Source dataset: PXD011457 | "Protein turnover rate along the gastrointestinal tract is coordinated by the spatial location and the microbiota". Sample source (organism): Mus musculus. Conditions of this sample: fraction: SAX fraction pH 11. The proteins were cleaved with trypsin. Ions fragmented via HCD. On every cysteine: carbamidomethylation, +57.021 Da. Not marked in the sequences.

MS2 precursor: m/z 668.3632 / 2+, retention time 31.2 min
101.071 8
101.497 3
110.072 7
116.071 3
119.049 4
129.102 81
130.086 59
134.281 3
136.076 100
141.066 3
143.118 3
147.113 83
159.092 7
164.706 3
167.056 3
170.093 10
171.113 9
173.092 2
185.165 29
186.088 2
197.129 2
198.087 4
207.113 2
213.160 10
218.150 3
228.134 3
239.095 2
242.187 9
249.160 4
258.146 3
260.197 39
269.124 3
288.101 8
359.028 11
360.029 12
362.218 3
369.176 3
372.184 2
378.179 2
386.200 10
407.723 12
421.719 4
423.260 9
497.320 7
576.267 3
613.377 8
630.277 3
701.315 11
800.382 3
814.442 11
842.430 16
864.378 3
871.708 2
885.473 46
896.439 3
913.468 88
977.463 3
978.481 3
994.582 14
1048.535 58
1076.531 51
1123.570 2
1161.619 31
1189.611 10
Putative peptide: VLQRNCAAYLK - low; alternatively VIQRNCAAYLK - low
Fragment assignments (best match): 101.071 is imm. Q, 129.102 is y1-H2O, 130.086 is y1-NH3, 136.076 is imm. Y, 147.113 is y1, 185.165 is a2, 213.160 is b2, 242.187 is y2-H2O, 260.197 is y2, 386.200 is b6²⁺, 421.719 is b7²⁺, 423.260 is y3, 497.320 is b4, 842.430 is b7, 885.473 is a8, 896.439 is b8-NH3, 913.468 is b8, 978.481 is y8-NH3, 1048.535 is a9, 1076.531 is b9, 1123.570 is y9, 1161.619 is a10, 1189.611 is b10